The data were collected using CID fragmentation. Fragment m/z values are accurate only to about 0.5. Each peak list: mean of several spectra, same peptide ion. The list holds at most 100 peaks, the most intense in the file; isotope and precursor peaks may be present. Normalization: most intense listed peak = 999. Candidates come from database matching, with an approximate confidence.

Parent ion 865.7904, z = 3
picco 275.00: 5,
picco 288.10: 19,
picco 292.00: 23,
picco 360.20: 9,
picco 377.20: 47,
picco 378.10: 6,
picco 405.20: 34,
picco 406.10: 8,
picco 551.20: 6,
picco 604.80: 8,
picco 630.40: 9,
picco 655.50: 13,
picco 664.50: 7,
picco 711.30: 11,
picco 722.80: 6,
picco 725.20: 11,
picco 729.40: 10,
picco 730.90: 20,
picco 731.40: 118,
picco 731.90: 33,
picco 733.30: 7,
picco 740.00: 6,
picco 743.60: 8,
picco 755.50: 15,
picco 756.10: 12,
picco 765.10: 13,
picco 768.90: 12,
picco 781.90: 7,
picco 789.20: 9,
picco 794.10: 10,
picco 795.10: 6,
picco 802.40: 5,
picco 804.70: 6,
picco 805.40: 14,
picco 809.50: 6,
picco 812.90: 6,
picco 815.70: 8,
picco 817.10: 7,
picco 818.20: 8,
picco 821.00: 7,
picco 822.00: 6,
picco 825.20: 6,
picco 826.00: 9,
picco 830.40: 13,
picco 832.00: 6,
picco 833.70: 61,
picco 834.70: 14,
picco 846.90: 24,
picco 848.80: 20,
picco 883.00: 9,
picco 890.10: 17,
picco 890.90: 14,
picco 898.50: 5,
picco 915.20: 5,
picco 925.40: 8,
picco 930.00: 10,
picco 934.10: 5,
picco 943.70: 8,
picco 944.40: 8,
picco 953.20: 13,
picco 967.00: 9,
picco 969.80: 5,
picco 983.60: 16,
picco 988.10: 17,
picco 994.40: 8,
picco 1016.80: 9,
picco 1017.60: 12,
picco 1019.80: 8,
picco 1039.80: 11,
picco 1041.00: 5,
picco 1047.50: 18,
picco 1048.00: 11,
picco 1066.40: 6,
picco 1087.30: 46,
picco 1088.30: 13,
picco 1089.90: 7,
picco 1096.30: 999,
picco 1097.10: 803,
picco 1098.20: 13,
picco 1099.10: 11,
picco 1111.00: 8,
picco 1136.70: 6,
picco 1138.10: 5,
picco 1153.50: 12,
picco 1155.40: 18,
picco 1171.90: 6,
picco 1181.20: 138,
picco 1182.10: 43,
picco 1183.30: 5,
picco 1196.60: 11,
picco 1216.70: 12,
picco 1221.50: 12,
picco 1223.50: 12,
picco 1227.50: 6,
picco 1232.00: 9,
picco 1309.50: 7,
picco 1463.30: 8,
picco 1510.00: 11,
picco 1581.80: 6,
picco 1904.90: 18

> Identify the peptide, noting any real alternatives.
1) YAGLPWELGVAETHQTLVLNDLR [near certain]

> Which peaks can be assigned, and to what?
292.00 [b3], 377.20 [a4], 405.20 [b4], 406.10 [b4 isotope], 731.40 [y19+++], 833.70 [y15++], 1096.30 [y19++], 1181.20 [y21++]